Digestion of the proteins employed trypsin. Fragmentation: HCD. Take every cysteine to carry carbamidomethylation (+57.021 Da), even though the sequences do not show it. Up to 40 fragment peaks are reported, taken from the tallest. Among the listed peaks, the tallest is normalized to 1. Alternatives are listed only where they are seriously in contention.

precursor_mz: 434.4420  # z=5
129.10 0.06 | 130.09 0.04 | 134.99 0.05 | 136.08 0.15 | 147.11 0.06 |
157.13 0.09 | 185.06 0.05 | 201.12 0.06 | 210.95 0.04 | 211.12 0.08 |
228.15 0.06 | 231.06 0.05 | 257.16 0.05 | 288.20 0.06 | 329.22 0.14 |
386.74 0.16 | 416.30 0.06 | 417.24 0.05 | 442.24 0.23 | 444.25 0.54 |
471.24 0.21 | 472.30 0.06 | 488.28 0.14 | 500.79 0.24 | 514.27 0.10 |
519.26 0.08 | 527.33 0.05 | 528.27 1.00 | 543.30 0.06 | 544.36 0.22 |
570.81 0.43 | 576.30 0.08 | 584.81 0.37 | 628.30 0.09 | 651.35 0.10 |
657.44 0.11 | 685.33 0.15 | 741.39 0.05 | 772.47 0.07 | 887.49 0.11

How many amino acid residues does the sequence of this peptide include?
18 amino acid residues.

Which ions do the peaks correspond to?
* 528.27 = b9++
* 444.25 = y7++
* 584.81 = b10++
* 500.79 = y8++
* 442.24 = b4
* 544.36 = y4
* 471.24 = b8++
* 386.74 = y6++
* 329.22 = y5++
* 657.44 = y5
* 887.49 = y7
* 211.12 = b2-NH3
* 576.30 = b10-NH3++
* 519.26 = b9-H2O++
* 772.47 = y6
* 147.11 = y1
* 543.30 = y13+++
* 228.15 = b2
* 129.10 = y1-H2O
* 231.06 = int DD
* 527.33 = y4-NH3
* 130.09 = y1-NH3

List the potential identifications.
#1 ARVDVERDNLLDDLQRLK (confident, 99%)